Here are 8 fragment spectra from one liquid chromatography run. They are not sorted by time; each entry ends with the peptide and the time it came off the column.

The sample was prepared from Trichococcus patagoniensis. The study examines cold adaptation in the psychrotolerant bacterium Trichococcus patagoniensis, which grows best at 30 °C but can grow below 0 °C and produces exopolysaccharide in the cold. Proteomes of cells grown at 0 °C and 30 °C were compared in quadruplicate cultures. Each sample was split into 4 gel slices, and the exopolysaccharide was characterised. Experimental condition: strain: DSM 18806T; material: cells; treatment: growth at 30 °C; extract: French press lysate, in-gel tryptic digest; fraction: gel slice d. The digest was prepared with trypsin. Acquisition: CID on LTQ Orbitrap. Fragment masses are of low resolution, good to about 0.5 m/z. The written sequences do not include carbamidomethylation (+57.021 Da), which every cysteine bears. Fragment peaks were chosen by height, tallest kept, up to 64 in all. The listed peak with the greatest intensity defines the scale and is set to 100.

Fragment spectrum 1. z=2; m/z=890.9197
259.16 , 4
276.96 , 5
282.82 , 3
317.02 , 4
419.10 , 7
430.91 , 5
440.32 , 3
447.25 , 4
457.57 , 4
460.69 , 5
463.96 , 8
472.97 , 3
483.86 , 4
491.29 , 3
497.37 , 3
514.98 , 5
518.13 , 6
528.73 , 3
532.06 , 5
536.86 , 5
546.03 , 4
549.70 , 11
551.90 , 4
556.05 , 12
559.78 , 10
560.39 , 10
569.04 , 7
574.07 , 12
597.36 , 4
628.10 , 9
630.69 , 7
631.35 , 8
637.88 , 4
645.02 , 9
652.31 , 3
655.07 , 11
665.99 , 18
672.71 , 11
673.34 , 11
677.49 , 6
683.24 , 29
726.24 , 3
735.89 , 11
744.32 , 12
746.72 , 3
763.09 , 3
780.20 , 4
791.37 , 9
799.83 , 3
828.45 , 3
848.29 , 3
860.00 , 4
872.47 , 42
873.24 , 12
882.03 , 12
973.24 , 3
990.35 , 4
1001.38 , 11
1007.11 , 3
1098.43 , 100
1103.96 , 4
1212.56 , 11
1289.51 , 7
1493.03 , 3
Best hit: YFEENPPINEEMLR (99%)
Annotation:
419.10 y_3
549.70 y_9++
569.04 b_4
655.07 a_5
665.99 b_5-NH3
683.24 b_5
735.89 y_12++
763.09 b_6-NH3
780.20 b_6
791.37 y_6
882.03 precursor-H2O++
973.24 b_8-NH3
990.35 b_8
1001.38 y_8
1098.43 y_9
1212.56 y_10
RT (min): 34.5

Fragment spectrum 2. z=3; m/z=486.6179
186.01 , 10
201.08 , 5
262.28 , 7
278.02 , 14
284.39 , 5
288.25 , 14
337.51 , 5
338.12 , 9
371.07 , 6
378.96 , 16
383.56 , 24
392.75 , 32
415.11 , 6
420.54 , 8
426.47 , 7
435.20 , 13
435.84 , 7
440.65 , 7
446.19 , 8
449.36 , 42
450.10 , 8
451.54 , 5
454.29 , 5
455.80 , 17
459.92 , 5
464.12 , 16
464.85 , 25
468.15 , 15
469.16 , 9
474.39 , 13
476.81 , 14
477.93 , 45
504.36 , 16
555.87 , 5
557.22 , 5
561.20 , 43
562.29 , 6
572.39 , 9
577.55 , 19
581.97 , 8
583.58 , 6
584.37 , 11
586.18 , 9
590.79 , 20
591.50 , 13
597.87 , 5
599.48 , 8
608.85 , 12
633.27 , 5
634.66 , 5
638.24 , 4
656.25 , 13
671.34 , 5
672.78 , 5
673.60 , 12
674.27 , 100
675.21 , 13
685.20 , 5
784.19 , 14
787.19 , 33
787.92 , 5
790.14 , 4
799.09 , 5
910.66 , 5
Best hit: LKKVDTVLGPEMK (99%)
Annotation:
278.02 y_2
338.12 y_6++
392.75 b_7++
449.36 b_8++
477.93 b_9++
504.36 y_4
561.20 y_5
562.29 y_5 13C
584.37 b_5
590.79 b_11++
608.85 y_11++
656.25 b_12++ or y_6-H2O
672.78 y_12++
674.27 y_6
675.21 y_6 13C
RT (min): 21.1

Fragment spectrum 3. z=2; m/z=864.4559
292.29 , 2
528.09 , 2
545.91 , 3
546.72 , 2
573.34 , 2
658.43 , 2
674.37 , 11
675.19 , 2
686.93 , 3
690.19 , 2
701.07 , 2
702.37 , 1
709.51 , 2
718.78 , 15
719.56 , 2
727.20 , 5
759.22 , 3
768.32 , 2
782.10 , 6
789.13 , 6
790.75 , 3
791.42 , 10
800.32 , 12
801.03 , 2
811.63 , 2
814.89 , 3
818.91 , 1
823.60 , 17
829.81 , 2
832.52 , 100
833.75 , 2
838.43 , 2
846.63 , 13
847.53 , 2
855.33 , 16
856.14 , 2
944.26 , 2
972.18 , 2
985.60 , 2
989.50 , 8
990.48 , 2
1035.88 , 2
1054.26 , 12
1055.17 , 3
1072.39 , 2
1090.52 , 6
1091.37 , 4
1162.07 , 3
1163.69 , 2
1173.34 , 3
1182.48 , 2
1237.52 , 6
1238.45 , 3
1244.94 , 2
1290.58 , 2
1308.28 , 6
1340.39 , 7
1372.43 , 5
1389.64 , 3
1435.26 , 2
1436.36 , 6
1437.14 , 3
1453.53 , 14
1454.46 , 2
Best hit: YQGAAM[Oxidation]TTVDKSALKK (99%)
Annotation:
674.37 y_6
675.19 y_6 13C
718.78 y_14++
789.13 y_7
791.42 b_15++
855.33 precursor-H2O++
989.50 y_9
990.48 y_9 13C
1054.26 b_10
1055.17 b_10 13C
1072.39 y_10-H2O
1090.52 y_10
1091.37 y_10 13C
1182.48 b_11
1237.52 y_11
1238.45 y_11 13C
1340.39 b_13
1453.53 b_14
1454.46 b_14 13C
RT (min): 12.3

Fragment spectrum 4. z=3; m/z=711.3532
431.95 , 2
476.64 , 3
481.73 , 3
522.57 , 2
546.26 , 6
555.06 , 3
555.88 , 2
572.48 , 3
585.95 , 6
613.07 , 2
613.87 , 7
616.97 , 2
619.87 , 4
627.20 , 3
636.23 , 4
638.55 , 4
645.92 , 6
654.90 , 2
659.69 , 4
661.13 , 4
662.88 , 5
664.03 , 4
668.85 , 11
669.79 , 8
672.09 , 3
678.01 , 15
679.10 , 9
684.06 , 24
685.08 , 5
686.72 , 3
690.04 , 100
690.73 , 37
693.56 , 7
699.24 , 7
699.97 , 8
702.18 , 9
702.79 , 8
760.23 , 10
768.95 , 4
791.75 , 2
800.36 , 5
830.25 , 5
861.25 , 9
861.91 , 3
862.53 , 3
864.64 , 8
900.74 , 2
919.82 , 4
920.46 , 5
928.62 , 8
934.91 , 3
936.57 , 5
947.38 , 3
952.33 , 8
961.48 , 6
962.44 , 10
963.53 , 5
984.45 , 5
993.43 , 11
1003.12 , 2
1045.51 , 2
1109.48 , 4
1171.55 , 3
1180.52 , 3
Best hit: M[Oxidation]EQKYQGAAM[Oxidation]TTVDKSALK (99%)
Annotation:
481.73 y_9++
546.26 y_5
636.23 b_11++
654.90 y_13++
686.72 b_12++
760.23 y_7
800.36 y_15++
861.25 y_8
952.33 b_8
962.44 y_9
963.53 y_9 13C
993.43 b_18++ or y_18++
1109.48 y_10
1180.52 y_11
RT (min): 15.0

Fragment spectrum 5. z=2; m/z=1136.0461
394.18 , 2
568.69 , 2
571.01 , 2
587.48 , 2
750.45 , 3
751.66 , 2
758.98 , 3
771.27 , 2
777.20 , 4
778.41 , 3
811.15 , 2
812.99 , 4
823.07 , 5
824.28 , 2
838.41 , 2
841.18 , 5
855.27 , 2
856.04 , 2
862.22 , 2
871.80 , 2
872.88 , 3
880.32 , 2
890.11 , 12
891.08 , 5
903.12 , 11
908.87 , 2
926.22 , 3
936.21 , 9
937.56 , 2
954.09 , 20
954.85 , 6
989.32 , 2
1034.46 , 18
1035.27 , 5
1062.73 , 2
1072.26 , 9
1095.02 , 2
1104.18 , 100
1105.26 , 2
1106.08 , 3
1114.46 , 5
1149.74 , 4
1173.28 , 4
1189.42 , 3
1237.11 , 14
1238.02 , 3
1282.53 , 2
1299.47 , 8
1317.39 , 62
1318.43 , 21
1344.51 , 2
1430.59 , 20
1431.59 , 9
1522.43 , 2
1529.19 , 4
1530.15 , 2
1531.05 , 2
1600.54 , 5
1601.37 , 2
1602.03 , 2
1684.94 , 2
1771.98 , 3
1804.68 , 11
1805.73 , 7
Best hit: M[Oxidation]M[Oxidation]GDGFAVIPADGNIYSPAKGK (99%)
Annotation:
812.99 a_8
823.07 b_8-H2O
841.18 b_8
903.12 y_18++
926.22 a_9
936.21 b_9-H2O
954.09 b_9
1034.46 y_10 or b_20++
1104.18 b_11-H2O
1105.26 b_11-H2O 13C
1237.11 b_12
1238.02 b_12 13C
1299.47 y_13-H2O
1317.39 y_13
1318.43 y_13 13C
1430.59 y_14
1431.59 y_14 13C
1600.54 y_16
1601.37 y_16 13C
1804.68 y_18
1805.73 y_18 13C
RT (min): 32.3

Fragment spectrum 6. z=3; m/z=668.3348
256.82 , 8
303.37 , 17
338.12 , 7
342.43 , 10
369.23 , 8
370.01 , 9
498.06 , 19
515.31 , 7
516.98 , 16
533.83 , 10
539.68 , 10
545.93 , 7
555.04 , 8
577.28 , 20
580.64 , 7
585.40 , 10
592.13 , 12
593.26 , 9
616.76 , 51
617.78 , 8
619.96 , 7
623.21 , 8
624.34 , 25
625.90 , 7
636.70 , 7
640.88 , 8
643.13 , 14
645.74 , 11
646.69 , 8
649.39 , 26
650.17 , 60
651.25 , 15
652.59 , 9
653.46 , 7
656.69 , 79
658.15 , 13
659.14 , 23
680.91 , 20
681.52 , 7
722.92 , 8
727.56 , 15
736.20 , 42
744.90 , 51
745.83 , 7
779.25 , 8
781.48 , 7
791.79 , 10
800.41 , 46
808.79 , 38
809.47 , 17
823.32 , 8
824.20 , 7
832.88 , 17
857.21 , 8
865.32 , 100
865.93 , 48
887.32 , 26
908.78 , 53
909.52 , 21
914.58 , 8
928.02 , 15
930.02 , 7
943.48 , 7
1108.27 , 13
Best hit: WSLQQQSLQEELDDKR (99%)
Annotation:
303.37 y_2
369.23 b_3-H2O
516.98 y_8++
539.68 y_13+++
616.76 y_10++
643.13 b_5
680.91 y_11++
736.20 b_12++
744.90 y_12++
808.79 y_13++
865.32 y_14++
887.32 y_7-NH3
908.78 y_15++
RT (min): 31.8

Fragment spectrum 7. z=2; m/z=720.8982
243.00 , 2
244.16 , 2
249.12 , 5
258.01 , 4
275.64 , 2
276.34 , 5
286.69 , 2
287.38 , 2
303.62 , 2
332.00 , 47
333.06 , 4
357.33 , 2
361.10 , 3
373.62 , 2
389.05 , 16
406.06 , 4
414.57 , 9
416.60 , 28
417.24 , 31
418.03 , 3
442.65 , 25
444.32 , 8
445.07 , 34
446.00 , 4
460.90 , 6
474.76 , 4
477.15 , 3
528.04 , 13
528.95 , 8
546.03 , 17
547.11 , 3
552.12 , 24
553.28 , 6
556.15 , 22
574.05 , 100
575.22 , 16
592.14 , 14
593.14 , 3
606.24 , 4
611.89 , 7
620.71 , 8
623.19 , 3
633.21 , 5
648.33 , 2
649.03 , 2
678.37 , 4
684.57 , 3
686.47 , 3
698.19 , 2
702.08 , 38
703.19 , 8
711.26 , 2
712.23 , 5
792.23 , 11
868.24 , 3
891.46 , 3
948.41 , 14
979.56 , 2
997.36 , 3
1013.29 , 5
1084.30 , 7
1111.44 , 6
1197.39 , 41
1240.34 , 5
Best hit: SLEYGVNHLALPK (99%)
Annotation:
244.16 y_2
556.15 y_10++
620.71 y_11++
649.03 b_6
678.37 y_6
792.23 y_7
891.46 y_8
948.41 y_9
1013.29 b_9
1084.30 b_10
1111.44 y_10
1197.39 b_11
1240.34 y_11
RT (min): 30.3

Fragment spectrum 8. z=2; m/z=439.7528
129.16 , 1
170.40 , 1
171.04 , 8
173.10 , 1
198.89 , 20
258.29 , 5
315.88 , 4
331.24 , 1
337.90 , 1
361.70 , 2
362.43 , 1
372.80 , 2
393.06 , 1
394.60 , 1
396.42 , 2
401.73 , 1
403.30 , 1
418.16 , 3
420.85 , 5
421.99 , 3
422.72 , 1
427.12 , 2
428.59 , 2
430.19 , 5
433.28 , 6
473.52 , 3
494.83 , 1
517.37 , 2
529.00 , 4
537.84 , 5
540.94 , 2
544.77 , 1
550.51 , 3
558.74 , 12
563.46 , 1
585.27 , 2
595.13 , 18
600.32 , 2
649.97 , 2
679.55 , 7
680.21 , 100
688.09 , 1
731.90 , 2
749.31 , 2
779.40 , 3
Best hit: VVYDAAIK (98%)
Annotation:
171.04 a_2
198.89 b_2
680.21 y_6
779.40 y_7
RT (min): 18.8